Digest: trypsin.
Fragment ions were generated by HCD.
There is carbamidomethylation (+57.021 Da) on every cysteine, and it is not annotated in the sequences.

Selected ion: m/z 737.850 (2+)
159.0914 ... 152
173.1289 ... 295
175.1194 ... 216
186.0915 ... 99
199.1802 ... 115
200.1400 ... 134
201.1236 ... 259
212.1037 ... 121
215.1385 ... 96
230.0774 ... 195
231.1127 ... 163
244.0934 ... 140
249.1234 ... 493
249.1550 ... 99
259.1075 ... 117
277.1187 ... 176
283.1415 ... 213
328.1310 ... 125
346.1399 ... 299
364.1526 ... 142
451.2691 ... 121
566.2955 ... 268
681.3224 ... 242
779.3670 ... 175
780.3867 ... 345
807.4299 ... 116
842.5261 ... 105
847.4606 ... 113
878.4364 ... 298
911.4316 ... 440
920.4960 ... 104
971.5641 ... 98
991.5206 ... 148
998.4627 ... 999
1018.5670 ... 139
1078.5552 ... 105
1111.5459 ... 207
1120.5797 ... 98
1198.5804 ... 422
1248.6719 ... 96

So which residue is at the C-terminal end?
Residue: arginine (R).

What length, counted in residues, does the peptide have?
Its length is 12 residues.

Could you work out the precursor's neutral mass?
First m/z − 1.00728, then × 2: 1473.685 Da.

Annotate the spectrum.
int SL-CO = 173.1289; y1+ = 175.1194; int SL = 201.1236; a2+ = 249.1234; b2-H2O+ = 259.1075; b2+ = 277.1187; b3-H2O+ = 346.1399; b3+ = 364.1526; y3+ = 451.2691; y4+ = 566.2955; y5+ = 681.3224; y6+ = 780.3867; y7+ = 911.4316; y8+ = 998.4627; y9+ = 1111.5459; y10+ = 1198.5804

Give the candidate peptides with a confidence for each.
- EFSLSMVDDLYR [very strong, 99%]

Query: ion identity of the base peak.
The signal at m/z 998.4627 is annotated y8+: the last 8 residues (SMVDDLYR), charge 1+.

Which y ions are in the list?
y1, y3, y4, y5, y6, y7, y8, y9 and y10.

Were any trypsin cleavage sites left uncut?
No missed sites.

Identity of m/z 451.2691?
At m/z 451.2691 the ion is y3+, which denotes the last 3 residues (LYR), charge 1+.